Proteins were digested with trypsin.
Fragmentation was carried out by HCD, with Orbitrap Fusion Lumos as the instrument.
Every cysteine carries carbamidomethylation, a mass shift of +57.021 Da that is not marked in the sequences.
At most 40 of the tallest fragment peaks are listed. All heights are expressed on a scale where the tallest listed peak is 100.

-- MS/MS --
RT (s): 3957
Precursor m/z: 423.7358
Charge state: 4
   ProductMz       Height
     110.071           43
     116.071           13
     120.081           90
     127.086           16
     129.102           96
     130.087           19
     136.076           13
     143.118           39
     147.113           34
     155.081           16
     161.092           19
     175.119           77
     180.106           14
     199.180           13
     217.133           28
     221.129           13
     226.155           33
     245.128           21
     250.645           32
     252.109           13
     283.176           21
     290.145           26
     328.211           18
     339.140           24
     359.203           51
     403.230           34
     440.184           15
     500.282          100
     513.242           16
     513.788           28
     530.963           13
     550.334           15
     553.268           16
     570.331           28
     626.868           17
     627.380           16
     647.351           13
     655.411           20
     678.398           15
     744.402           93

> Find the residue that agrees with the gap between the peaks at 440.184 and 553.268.
Gap: 113.084 | Match: leucine or isoleucine (L/I) | Residue mass: 113.084

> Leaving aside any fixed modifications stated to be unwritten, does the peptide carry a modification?
Nope.

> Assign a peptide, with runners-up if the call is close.
TSNHLLGPKPFPLDR
Certainty: almost certain

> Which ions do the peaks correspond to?
110.071 -> immonium H, 120.081 -> immonium F, 127.086 -> internal-GP-CO, 155.081 -> internal-GP, 161.092 -> a2, 175.119 -> y1, 217.133 -> internal-PF-CO, 226.155 -> internal-PK, 245.128 -> internal-PF, 250.645 -> y4 2+, 252.109 -> internal-NH, 283.176 -> internal-GPK, 290.145 -> y2, 339.140 -> internal-SNH, 403.230 -> y3, 440.184 -> b4, 500.282 -> y4, 513.788 -> y9 2+, 530.963 -> y14 3+, 553.268 -> b5, 570.331 -> y10 2+, 626.868 -> y11 2+, 647.351 -> y5, 744.402 -> y6